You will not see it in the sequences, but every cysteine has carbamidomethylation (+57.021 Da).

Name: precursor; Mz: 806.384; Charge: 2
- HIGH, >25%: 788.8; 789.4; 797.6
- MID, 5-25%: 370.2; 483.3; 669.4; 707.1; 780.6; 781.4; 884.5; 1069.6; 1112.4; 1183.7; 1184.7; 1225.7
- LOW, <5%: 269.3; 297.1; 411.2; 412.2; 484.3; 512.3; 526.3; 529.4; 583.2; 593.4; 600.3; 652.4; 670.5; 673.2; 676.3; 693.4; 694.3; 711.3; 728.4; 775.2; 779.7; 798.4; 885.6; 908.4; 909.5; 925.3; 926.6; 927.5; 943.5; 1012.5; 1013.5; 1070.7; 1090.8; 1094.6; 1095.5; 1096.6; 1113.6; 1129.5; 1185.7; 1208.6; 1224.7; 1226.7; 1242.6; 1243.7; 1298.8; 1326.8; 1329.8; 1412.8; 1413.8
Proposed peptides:
#1 QANDNGQSQWITNK(+8) 99%
Modified residues: a heavy SILAC label on K14
Share of listed intensity explained: 71%
Protein: Riboflavin biosynthesis protein RibD (ribD, A0A0H3K8V2)
Species: Staphylococcus aureus
Measured neutral mass: 1610.753 Da
Order taken from the database: Q1-A2, S8-Q9, N13-K14
Matched peaks: y2 = 269.3, y3 = 370.2, b4-H2O = 411.2, b4-NH3 = 412.2, y4 = 483.3, y4 iso1 = 484.3, b6-NH3 = 583.2, b6 = 600.3, y5-NH3 = 652.4, y5 = 669.4, y5 iso1 = 670.5, b7-NH3 = 711.3, b7 = 728.4, y6-NH3 = 780.6, y6-NH3 iso1 = 781.4, parent-H2O^2+ = 797.6, y7 = 884.5, y7 iso1 = 885.6, b9-NH3 = 926.6, b9-NH3 iso1 = 927.5, b9 = 943.5, y8 = 1012.5, y8 iso1 = 1013.5, y9 = 1069.6, y9 iso1 = 1070.7, b10-NH3 = 1112.4, b10-NH3 iso1 = 1113.6, b10 = 1129.5, y10 = 1183.7, y10 iso1 = 1184.7, b11-H2O = 1224.7, b11-NH3 = 1225.7, b11-NH3 iso1 = 1226.7, b11 = 1242.6, b11 iso1 = 1243.7, y11 = 1298.8, y12 = 1412.8, y12 iso1 = 1413.8

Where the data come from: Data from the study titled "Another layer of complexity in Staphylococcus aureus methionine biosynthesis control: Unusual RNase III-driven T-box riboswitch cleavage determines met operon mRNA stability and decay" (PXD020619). The biological material was derived from Staphylococcus aureus subsp. aureus str. Newman. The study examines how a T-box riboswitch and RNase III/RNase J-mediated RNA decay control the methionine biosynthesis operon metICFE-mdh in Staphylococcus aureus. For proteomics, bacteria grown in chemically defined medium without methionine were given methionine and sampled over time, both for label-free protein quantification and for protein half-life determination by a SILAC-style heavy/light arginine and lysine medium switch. Experimental condition: strain: Newman; material: cells; medium: chemically defined medium without methionine; treatment: methionine addition after methionine deprivation; dose: 10 mM methionine. The digesting enzyme was trypsin. Fragments were measured at unit resolution, so match them within 0.5 m/z.